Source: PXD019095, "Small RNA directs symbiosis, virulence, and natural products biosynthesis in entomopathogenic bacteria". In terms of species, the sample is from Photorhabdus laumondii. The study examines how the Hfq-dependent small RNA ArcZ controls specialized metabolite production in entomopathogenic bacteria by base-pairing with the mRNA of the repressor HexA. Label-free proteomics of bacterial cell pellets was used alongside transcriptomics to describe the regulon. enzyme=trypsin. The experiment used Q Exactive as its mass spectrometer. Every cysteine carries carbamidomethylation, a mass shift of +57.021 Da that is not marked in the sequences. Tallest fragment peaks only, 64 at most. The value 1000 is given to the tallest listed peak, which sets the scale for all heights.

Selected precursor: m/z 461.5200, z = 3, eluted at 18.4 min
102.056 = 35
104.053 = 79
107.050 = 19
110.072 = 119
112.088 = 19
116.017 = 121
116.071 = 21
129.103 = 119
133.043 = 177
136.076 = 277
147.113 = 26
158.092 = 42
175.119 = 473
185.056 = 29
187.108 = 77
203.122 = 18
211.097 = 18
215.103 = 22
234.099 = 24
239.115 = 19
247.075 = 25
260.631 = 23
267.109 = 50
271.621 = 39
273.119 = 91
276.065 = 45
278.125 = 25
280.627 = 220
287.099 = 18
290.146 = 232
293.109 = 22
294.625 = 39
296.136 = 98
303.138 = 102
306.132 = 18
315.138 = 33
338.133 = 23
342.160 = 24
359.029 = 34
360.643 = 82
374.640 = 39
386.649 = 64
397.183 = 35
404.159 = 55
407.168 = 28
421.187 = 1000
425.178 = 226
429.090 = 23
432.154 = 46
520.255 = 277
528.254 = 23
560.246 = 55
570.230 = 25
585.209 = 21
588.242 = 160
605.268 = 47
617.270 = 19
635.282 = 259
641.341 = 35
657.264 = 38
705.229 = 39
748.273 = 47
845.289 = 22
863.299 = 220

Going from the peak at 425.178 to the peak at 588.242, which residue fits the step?
Subtraction gives 163.064, which matches the residue mass of tyrosine (Y) (163.063).

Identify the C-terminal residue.
Arginine (R)

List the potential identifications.
GTHEYCDVMDR (very strong, 99%)

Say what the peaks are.
mz,ion
102.056,imm E
104.053,imm M
110.072,imm H
112.088,imm R-17
133.043,imm C(cam)
136.076,imm Y
158.092,y1-17
175.119,y1
187.108,int(DV-28)
211.097,y3^2
215.103,int(DV)
239.115,int(TH)
247.075,int(MD)
260.631,y4^2
267.109,int(HE)
273.119,y2-17
276.065,int(CD)
278.125,b3-18
290.146,y2
293.109,int(EY)
294.625,b5^2
296.136,b3
374.640,b6^2
397.183,a4
404.159,y3-17
407.168,b4-18
421.187,y3
425.178,b4
432.154,b7^2
520.255,y4
560.246,a5
570.230,b5-18
588.242,b5
617.270,y5-18
635.282,y5
748.273,b6
845.289,b7-18
863.299,b7

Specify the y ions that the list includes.
y1, y2, y3, y4 and y5.

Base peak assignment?
The identity of the m/z 421.187 peak is y3: the last 3 residues (MDR), charge 1+.